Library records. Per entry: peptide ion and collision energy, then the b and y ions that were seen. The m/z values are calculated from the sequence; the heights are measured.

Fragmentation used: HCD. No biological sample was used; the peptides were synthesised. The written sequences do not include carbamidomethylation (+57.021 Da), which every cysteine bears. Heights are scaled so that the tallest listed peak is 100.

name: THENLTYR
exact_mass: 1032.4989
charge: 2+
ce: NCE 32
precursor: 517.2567
peakList:
  175.119: 17  # y1
  239.114: 52  # b2
  338.182: 4  # y2
  368.156: 11  # b3
  439.230: 6  # y3
  466.733: 51  # y7++
  552.314: 7  # y4
  595.283: 2  # b5
  666.357: 31  # y5
  795.400: 100  # y6

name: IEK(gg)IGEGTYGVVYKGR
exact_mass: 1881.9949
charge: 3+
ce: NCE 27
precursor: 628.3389
peakList:
  232.140: 8  # y2
  243.134: 24  # b2
  262.153: 2  # y4++
  311.687: 10  # y5++
  360.235: 11  # y3
  361.221: 3  # y6++
  389.732: 10  # y7++
  471.264: 11  # y8++
  485.272: 43  # b3
  521.788: 4  # y9++
  523.299: 38  # y4
  550.298: 14  # y10++
  553.280: 1  # b9++
  581.791: 2  # b10++
  598.356: 15  # b4
  614.820: 10  # y11++
  622.367: 44  # y5
  631.325: 2  # b11++
  643.330: 100  # y12++
  655.377: 2  # b5
  699.872: 70  # y13++
  721.436: 9  # y6
  778.457: 41  # y7
  784.420: 3  # b6
  820.941: 44  # y14++
  841.441: 3  # b7
  885.463: 17  # y15++
  941.520: 17  # y8
  1042.568: 2  # y9
  1099.589: 7  # y10
  1162.574: 4  # b10
  1261.642: 2  # b11
  1285.654: 8  # y12

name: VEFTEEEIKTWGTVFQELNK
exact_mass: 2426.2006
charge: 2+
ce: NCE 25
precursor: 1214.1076
peakList:
  229.118: 12  # b2
  261.156: 36  # y2
  374.240: 31  # y3
  503.282: 29  # y4
  606.277: 17  # b5
  631.341: 21  # y5
  735.320: 14  # b6
  778.409: 57  # y6
  846.951: 10  # y14++
  864.362: 64  # b7
  877.478: 14  # y7
  911.473: 19  # y15++
  975.994: 10  # y16++
  977.446: 86  # b8
  1026.518: 24  # y17++
  1027.491: 24  # b17++
  1035.547: 79  # y9
  1100.052: 48  # y18++
  1105.541: 14  # b9
  1141.055: 10  # b19++
  1206.589: 79  # b10
  1221.626: 62  # y10
  1322.674: 100  # y11
  1392.668: 43  # b11
  1449.690: 12  # b12
  1450.769: 62  # y12
  1550.737: 14  # b13
  1563.853: 24  # y13
  1649.806: 24  # b14
  1692.896: 19  # y14

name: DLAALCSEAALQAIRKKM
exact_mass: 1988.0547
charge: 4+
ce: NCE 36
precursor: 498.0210
peakList:
  150.058: 90  # y1
  229.118: 92  # b2
  278.153: 20  # y2
  300.155: 63  # b3
  329.876: 2  # y8+++
  353.555: 2  # y9+++
  371.193: 68  # b4
  373.739: 5  # y6++
  377.234: 2  # y10+++
  406.248: 6  # y3
  437.768: 22  # y7++
  484.277: 26  # b5
  494.310: 41  # y8++
  502.602: 14  # y13+++
  529.829: 59  # y9++
  540.297: 8  # y14+++
  562.349: 11  # y4
  563.976: 1  # y15+++
  565.347: 100  # y10++
  629.869: 29  # y11++
  644.307: 3  # b6
  673.385: 76  # y12++
  675.433: 9  # y5
  731.339: 2  # b7
  746.471: 20  # y6
  753.400: 50  # y13++
  809.942: 17  # y14++
  845.461: 3  # y15++
  874.529: 16  # y7
  987.613: 7  # y8
  1058.650: 4  # y9
  1129.687: 2  # y10